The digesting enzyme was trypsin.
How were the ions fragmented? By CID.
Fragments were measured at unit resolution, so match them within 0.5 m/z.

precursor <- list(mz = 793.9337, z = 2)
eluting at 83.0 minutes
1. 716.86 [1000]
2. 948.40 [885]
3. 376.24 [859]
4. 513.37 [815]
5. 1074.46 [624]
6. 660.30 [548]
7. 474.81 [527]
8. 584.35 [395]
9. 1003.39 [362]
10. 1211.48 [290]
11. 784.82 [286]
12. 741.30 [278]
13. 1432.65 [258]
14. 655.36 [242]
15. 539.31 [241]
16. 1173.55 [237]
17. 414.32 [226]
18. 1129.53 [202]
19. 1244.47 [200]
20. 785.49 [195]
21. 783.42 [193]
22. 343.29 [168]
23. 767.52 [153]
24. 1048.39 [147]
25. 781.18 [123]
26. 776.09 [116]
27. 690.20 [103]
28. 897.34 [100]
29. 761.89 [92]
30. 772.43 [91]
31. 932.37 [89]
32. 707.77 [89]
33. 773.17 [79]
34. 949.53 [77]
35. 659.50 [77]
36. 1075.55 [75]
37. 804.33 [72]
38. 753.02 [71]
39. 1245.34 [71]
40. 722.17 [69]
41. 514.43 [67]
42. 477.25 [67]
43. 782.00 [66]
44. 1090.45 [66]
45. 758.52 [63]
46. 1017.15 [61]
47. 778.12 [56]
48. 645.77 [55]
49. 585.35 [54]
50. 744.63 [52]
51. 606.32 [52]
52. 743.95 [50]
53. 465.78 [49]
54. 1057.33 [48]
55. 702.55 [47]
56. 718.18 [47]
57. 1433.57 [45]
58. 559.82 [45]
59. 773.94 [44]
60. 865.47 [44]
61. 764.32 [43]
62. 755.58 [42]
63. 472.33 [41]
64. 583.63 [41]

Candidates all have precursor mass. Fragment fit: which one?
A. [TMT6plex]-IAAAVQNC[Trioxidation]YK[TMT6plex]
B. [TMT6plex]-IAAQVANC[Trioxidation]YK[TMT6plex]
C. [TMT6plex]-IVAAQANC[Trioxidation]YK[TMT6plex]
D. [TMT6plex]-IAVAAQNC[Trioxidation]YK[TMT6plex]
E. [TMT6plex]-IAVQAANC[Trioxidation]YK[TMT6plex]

(D)
Per candidate, the matched b and y ions number 14 for A, 12 for B, 14 for C, 18 for D and 14 for E.

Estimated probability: 90%
Peak annotations:
mz,ion
343.29,b1
376.24,y1
414.32,b2
513.37,b3
514.43,b3 M+1
539.31,y2
584.35,b4
585.35,b4 M+1
655.36,b5
690.20,y3
783.42,b6
784.82,precursor-18^2
804.33,y4
932.37,y5
1003.39,y6
1048.39,b8
1074.46,y7
1075.55,y7 M+1
1173.55,y8
1211.48,b9
1244.47,y9
1245.34,y9 M+1